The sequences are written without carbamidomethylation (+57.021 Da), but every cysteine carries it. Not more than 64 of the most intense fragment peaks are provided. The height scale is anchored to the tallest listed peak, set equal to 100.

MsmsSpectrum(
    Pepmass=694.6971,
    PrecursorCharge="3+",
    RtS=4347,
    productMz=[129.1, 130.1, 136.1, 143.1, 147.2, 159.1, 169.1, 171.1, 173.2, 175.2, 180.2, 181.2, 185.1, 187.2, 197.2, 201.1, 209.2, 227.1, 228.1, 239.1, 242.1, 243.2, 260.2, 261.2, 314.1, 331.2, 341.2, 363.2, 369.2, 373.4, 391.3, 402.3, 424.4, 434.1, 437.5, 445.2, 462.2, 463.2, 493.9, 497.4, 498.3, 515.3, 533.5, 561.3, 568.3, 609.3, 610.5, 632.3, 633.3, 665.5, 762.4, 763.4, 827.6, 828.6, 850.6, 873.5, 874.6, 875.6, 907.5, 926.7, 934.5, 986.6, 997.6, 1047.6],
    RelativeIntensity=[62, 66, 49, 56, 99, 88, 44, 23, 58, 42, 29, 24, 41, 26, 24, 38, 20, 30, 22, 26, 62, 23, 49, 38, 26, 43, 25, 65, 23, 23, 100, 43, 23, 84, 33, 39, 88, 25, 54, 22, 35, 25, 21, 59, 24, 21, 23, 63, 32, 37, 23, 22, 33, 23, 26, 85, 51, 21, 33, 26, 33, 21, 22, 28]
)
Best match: GLWATHLGPELGGQGYGQLK, 90%
Modifications: none
Precursor mass error: +0.0 ppm
Bond coverage: 7 of 19
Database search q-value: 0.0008
Source protein: Acyl-CoA dehydrogenase (MSMEG_4826, A0R1P4)
Residues the ladder does not order: G1-L2, W3-L11, G13-Q14, G15-Y16, G17-Q18
Peaks accounted for: 147.2 y(1), 260.2 y(2), 445.2 y(4), 665.5 y(6), 850.6 y(8), 907.5 y(9), 171.1 b(2), 129.1 y(1)-18, 242.1 y(2)-18, 143.1 a(2), 136.1 Imm-Y, 159.1 Imm-W

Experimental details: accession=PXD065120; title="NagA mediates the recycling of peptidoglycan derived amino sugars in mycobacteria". Derived from Mycolicibacterium smegmatis. The sample: material: whole cells; medium: Middlebrook 7H9; time: mid-exponential phase (OD600 0.8); genotype: wild type. The proteins underwent trypsin digestion. The mass spectrometer was Orbitrap Fusion. Fragment masses are of low resolution, good to about 0.5 m/z.